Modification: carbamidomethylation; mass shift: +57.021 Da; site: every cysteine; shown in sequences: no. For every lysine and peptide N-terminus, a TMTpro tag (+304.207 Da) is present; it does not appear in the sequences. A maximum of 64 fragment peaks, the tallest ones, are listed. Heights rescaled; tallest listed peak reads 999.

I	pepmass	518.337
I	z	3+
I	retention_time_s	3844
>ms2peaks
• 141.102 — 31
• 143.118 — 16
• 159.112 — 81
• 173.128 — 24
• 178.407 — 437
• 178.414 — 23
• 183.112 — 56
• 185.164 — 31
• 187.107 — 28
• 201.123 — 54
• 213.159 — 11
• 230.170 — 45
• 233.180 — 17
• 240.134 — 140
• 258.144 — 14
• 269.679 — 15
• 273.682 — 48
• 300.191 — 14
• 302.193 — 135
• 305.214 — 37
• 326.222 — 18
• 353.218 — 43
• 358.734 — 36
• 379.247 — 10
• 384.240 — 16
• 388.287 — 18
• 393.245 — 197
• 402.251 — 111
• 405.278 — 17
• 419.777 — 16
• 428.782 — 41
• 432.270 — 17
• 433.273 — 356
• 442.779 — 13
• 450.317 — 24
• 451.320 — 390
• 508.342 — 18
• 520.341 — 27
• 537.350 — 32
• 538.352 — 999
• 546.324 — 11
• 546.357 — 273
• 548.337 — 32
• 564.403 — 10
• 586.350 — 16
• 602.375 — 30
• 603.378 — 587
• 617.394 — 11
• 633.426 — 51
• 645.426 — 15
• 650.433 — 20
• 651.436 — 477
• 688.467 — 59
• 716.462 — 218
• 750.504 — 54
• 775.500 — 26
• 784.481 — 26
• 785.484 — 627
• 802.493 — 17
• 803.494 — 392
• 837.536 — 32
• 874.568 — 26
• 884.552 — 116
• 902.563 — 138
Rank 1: QLGLSVLSK, probability 0.99
PTMs: only the fixed ones
Explained intensity: 78%
Cleavages seen: 8 of 8
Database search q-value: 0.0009
Protein match: E3 ubiquitin-protein ligase HUWE1 (HUWE1, Q7Z6Z7)
Protein positions: 928-936
Neutral mass: 1551.989 Da
Order not shown by the fragments: none
Fragment assignments: y(2) 538.352; b(5)-H2O 785.484; b(3) 603.378; y(3) 651.436; b(5) 803.494; y(1) 451.320; b(1) 433.273; b(2) 546.357; b(4) 716.462; int. GLS-H2O 240.134; b(6) 902.563; b(6)-H2O 884.552; int. SV-CO 159.112; a(4) 688.467; int. LS-H2O 183.112; int. LS 201.123; y(4) 750.504; y(3)-H2O 633.426; intact tag 305.214; y(5) 837.536; int. VL-CO 185.164; int. SV 187.107; y(2)-H2O 520.341; a(6) 874.568; a(5) 775.500; int. LS-CO 173.128; y(3)++ 326.222; a(1) 405.278; b(3)-NH3 586.350; y(2)++ 269.679; int. GLS 258.144; int. LSV 300.191; int. VL 213.159

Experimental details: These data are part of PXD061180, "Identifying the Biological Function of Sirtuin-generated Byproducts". Source organism: Homo sapiens. Conditions of this sample: strain: HCT116; material: cell lysate; extract: soluble fraction after 48-58 °C heat gradient; multiplexed treatments: water control, O-acetyl-ADP-ribose, ADP-ribose, nicotinamide, NAD, AMP (1 mM each). The proteins had been digested by trypsin. Instrument: Orbitrap Fusion Lumos, HCD.